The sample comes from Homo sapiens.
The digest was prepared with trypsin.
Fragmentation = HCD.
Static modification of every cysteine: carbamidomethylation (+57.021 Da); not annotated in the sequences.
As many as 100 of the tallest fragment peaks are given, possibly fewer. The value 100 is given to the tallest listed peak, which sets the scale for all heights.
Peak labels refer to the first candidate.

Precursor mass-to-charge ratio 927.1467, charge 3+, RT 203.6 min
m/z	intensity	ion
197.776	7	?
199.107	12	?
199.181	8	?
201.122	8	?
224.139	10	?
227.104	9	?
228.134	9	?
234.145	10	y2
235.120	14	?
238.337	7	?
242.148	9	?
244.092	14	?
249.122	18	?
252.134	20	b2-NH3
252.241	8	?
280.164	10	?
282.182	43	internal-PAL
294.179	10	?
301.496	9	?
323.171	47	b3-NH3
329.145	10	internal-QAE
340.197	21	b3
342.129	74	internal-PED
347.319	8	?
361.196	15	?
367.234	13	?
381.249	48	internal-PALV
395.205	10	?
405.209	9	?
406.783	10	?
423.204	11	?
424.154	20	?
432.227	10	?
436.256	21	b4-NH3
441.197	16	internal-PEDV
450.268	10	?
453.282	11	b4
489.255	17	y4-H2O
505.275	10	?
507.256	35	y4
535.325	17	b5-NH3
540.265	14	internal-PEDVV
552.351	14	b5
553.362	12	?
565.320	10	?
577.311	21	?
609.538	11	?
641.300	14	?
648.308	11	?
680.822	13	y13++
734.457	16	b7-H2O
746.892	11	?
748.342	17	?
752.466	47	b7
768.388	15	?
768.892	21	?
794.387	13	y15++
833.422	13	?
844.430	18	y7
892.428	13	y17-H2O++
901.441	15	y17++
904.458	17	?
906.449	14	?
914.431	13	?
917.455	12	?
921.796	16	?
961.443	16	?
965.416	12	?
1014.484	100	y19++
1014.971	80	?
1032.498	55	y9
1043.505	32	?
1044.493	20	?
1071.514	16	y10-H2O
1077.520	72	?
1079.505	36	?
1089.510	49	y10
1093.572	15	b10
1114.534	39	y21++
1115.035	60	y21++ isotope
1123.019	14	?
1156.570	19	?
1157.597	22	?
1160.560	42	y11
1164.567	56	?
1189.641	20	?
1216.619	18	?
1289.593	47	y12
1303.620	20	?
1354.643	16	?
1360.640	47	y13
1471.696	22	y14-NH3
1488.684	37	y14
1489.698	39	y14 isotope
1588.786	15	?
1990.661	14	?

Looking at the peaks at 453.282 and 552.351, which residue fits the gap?
Peak-to-peak difference 99.069; matches valine (V), residue mass 99.068.

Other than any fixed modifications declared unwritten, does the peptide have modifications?
Yes (carbamylation on the N-terminus).

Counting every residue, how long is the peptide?
Residue count: 26.

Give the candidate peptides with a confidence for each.
* (carb)-KPALVSIPEDVVQAEAGGMHTVCLSK	0.99

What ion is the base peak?
m/z 1014.484 is due to y19++, that is, the last 19 residues (PEDVVQAEAGGMHTVCLSK), charge 2+.

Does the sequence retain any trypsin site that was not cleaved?
Missed cleavages: none.

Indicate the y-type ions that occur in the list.
y2, y4, y7, y9, y10, y11, y12, y13, y14, y15, y17, y19 and y21.